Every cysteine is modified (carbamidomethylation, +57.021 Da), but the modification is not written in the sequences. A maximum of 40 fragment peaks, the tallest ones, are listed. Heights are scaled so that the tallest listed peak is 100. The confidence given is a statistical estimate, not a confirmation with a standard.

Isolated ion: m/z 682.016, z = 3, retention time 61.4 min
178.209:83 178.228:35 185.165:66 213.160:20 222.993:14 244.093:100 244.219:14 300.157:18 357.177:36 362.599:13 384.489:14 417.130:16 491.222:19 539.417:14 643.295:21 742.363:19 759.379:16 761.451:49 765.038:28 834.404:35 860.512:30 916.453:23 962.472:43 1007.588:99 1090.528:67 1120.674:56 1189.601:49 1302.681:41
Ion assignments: 185.165 (a2) | 213.160 (b2) | 300.157 (int. GEL) | 491.222 (y4) | 742.363 (b7) | 834.404 (y6) | 916.453 (y15++) | 962.472 (y7) | 1090.528 (y8) | 1189.601 (y9) | 1302.681 (y10)
Possible sequences: {"VLDDGELLVQQTK(+114.04)NSDR": "90%"}
PTMs: a diglycine remnant of ubiquitin on K13 | Theoretical neutral mass: 2043.0233 Da | Backbone bonds with an ion: 7 of 16 | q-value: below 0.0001 | Organism: Homo sapiens | Observed mass: 2043.026 Da | Order not shown by the fragments: V1-L2, D3-L7, T12-K13, N14-R17

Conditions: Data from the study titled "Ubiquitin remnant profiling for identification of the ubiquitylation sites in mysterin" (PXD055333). Material from Homo sapiens was analysed. Recorded for this sample: strain: HEK293T; material: cells; genotype: mysterin RING finger mutant (H4014N) overexpression; extract: K-ε-GG ubiquitin remnant peptide enrichment. Proteins were proteolysed with trypsin. The fragmentation method was HCD, and the measurements were made on Orbitrap Fusion Lumos.